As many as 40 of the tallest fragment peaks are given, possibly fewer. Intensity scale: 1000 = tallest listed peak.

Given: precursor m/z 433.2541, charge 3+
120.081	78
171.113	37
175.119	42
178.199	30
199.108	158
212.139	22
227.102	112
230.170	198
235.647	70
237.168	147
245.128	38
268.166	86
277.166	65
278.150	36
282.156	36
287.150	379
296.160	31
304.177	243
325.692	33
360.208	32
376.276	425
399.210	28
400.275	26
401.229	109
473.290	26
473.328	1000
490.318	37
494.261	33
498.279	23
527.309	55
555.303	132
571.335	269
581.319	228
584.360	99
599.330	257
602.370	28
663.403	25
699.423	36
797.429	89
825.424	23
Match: FRPPTPEPK(+229.16) (prob. 99%)
Modified residues: a TMT 6/10/11-plex tag on K9
Chemical formula: C58[13C]4H97N14[15N]O15
Cleavages seen: 7 of 8
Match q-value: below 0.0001
Taxon: Mus musculus
Stretches of unproven order: F1-R2
Assignments: 120.081 = immonium F | 171.113 = PT-CO internal | 199.108 = PT internal | 227.102 = PE internal | 230.170 = intact tag | 237.168 = y2 2+ | 278.150 = PPT-H2O internal | 287.150 = b2-NH3 | 296.160 = PPT internal | 304.177 = b2 | 376.276 = y1 | 401.229 = b3 | 473.328 = y2 | 498.279 = b4 | 571.335 = a5 | 581.319 = b5-H2O | 584.360 = y3-H2O | 599.330 = b5 | 602.370 = y3 | 699.423 = y4 | 797.429 = a7 | 825.424 = b7

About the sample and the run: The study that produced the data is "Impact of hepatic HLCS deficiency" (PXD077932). Source species: Mus musculus. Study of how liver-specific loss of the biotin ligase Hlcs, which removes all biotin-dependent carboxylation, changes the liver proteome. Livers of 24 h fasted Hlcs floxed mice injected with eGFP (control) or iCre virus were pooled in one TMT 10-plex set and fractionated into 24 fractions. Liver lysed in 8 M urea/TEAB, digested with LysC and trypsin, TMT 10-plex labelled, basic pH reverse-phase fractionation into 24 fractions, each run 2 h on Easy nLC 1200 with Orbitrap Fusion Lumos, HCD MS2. The proteins underwent trypsin digestion. Acquisition details: instrument Orbitrap Fusion Lumos, fragmentation HCD.